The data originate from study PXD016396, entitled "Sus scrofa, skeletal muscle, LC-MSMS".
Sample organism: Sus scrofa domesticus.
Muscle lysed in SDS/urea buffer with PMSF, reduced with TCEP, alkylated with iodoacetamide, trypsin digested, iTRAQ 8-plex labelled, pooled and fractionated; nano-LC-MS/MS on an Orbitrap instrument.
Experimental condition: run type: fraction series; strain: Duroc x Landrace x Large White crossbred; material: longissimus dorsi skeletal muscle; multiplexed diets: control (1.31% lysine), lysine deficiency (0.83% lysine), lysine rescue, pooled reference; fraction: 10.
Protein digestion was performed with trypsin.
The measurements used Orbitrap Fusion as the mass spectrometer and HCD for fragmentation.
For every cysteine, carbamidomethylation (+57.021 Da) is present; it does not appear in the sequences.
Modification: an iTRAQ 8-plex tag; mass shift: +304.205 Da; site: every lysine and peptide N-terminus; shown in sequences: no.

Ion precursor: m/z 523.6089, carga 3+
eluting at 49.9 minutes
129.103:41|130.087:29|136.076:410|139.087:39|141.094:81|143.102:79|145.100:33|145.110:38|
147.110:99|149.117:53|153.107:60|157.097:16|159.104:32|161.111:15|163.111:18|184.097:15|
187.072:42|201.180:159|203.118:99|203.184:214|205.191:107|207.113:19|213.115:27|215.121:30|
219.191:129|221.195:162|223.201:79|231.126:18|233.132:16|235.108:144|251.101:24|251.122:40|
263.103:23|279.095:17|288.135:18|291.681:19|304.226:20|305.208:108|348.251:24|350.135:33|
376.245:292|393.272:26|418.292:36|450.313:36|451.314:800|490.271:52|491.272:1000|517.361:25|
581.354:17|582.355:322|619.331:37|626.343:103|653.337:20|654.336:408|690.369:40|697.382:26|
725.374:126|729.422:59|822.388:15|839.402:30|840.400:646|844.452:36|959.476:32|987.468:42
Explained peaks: b2 (491.272) | y1 (451.314) | b5 (840.400) | Y immonium (136.076) | b3 (654.336) | y2 (582.355) | b1 (376.245) | int YA (235.108) | b4 (725.374) | a3 (626.343) | y3 (729.422) | int AD (187.072) | b6 (987.468) | y4 (844.452) | int DYA (350.135) | a6 (959.476) | a4 (697.382) | int DY-CO (251.101) | a1 (348.251) | int DF (263.103) | int YA-CO (207.113) | y2^2 (291.681) | int DY (279.095) | b5-H2O (822.388)
Likeliest peptide: ADYADFMK - 0.99
Modified residues: only the fixed ones
Chemical formula: C57[13C]14H109N15[15N]2O20S
Explained intensity: 68%
Bond coverage: 7 of 7
Residues whose order the peaks leave open: none